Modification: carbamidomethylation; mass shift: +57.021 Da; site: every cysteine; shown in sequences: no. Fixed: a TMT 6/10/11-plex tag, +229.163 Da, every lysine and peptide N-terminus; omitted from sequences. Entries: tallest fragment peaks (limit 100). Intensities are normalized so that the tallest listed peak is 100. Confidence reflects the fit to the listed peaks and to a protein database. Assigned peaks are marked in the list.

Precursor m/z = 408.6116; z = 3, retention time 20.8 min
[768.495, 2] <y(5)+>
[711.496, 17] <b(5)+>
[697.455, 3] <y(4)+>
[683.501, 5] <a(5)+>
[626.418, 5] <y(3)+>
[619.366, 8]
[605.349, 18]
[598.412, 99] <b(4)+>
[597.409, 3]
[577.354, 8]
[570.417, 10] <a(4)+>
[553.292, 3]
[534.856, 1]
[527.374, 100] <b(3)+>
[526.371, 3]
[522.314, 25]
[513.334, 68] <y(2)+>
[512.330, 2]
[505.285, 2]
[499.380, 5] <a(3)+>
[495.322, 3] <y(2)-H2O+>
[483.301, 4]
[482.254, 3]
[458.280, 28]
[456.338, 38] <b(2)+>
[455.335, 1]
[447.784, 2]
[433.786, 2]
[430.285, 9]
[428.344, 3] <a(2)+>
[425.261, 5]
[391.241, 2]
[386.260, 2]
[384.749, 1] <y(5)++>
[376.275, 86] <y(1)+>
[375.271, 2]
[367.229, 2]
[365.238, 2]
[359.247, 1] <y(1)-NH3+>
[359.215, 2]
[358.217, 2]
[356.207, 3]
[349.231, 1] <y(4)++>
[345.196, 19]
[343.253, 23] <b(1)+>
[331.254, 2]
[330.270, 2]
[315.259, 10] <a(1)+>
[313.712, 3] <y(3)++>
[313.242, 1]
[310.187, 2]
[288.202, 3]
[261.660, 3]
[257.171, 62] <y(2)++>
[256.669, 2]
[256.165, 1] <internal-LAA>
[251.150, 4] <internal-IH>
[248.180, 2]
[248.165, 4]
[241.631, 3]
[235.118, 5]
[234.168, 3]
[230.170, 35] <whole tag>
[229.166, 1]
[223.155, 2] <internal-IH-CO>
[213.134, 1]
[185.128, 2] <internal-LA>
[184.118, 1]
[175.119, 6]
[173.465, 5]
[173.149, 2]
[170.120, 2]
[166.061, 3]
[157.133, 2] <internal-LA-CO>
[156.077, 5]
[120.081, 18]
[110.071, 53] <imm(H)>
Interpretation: ILAAIHK
Match confidence: strong, 90%
Other contenders: IIAALHK - very weak, 10%
Leucine and isoleucine cannot be told apart here.
Modified residues: only the fixed ones; Formula: C52[13C]8H104N12[15N]2O12; Theoretical neutral mass: 1222.8167 Da; Measured neutral mass: 1222.813 Da; Order not shown by the fragments: none
Probably co-isolated: DLFPPHLR, 3+, precursor 408.57. Ions: y(1)+ 175.119 | y(2)+ 288.202 | y(3)+ 425.261 | b(2)+ 458.280 | y(4)+ 522.314 | b(3)+ 605.349 | y(5)+ 619.366

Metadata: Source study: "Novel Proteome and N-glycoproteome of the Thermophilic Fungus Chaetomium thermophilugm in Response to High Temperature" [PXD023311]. Sample from Thermochaetoides thermophila. Experimental condition: strain: CGMCC 3.17990; material: mycelium; medium: CCM medium; time: 3 days growth; temperature: 30, 50 and 55 °C mixed in one TMT set; fraction: 15. Proteins were digested with trypsin. Peptides were fragmented with HCD and the spectra were recorded on Q Exactive Plus.